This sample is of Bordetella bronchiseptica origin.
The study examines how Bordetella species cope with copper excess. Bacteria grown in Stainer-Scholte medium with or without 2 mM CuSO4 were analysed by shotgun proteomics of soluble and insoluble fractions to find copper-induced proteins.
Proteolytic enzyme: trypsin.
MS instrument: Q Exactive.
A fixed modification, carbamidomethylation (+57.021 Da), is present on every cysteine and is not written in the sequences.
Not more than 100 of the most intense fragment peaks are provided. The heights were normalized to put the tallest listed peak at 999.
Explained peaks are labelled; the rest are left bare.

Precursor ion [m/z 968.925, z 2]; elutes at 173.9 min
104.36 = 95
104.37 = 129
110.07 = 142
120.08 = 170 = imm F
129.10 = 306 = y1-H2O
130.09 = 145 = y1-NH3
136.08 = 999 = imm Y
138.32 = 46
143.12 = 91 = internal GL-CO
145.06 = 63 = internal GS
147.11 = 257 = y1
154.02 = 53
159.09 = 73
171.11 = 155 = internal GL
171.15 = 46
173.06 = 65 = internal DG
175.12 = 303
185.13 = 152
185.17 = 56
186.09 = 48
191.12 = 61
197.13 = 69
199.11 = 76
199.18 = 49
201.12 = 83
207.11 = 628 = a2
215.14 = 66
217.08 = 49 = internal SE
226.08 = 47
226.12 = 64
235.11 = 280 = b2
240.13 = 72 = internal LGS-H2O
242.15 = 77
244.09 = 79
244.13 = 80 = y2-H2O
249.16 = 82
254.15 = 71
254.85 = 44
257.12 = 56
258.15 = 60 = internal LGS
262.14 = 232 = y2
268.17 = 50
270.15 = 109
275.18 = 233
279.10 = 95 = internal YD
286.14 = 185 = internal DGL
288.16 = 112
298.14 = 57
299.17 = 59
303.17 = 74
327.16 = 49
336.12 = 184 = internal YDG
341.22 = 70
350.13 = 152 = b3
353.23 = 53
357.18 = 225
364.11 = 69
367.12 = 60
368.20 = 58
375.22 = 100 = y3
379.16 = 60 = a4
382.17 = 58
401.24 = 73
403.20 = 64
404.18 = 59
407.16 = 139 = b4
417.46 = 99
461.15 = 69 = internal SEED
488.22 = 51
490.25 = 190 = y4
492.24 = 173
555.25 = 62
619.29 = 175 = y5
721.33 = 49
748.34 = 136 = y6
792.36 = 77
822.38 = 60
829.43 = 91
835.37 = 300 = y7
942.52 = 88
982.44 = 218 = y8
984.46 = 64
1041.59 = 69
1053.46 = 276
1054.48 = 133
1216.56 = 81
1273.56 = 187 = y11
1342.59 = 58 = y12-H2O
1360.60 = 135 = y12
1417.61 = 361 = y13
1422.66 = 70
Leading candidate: AYDGLGSGYAFSEEDIDK (0.99)
PTMs: none | Molecular formula: C85H121N19O33 | Monoisotopic mass: 1935.8374 Da | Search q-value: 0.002 | Source protein: Universal stress family protein (L490_0741, A0ABR4RGP6) | Residues: 47-64 | Organism: Bordetella bronchiseptica | Residues whose order the peaks leave open: A1-Y2, G8-A10